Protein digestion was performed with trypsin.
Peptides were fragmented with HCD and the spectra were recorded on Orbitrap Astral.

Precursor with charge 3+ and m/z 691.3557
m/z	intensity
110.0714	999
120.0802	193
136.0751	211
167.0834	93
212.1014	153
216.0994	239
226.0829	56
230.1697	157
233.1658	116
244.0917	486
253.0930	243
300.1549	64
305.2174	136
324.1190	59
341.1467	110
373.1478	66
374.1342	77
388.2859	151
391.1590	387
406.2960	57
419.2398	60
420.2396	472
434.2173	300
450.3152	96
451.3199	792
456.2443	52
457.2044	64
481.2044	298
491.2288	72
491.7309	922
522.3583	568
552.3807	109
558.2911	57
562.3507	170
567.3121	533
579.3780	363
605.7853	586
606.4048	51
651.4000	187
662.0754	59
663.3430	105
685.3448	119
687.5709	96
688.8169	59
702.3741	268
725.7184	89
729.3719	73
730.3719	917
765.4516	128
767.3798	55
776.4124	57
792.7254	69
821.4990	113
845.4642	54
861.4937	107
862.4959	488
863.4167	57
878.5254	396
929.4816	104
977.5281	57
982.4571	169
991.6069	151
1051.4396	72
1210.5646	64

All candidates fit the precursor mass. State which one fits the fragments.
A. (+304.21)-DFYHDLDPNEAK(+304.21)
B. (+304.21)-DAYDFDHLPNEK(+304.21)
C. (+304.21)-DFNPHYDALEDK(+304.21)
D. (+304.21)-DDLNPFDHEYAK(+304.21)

Candidate A.

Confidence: 99%
What each peak is: 451.32 y1, 522.36 y2, 651.40 y3, 765.45 y4, 862.50 y5, 977.53 y6, 420.24 b1, 567.31 b2, 730.37 b3, 434.22 b4^2, 982.46 b5, 491.73 b5^2, 1210.56 b7, 605.79 b7^2, 845.46 y5-17, 663.34 y9-17^2, 702.37 a3, 685.34 precursor-18^3, 212.10 PN internal, 216.10 NE-28 internal, 226.08 NE-18 internal, 244.09 NE internal, 253.09 HD internal, 341.15 PNE internal, 481.20 HDLD internal, 110.07 imm H, 120.08 imm F, 136.08 imm Y